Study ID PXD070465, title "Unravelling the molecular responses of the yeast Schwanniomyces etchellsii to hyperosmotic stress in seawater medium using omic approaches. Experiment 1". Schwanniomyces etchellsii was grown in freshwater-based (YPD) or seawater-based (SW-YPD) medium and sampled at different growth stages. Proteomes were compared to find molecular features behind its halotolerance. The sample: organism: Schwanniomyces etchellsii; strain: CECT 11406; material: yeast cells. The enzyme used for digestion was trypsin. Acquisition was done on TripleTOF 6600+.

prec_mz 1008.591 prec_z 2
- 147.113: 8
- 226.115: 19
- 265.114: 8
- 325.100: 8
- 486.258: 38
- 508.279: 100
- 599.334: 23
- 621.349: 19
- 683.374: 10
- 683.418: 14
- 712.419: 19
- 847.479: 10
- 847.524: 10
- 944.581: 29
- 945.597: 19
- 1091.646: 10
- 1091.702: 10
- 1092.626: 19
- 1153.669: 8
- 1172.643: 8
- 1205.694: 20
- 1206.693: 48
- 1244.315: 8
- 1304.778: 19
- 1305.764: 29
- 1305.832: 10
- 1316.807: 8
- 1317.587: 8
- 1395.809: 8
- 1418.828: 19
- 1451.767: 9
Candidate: ITAALELVNFPIIIPYTK, high
Modifications: none; Monoisotopic mass: 2015.1707 Da; Backbone bonds with an ion: 9 of 17; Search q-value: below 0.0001; Neutral mass: 2015.167 Da; Stretches of unproven order: I1-E6, P15-T17
Ions assigned:
  147.113 y1
  508.279 y4
  621.349 y5
  847.524 y7
  944.581 y8
  1091.646 y9
  1205.694 y10
  1304.778 y11
  599.334 b6
  712.419 b7
  1395.809 b13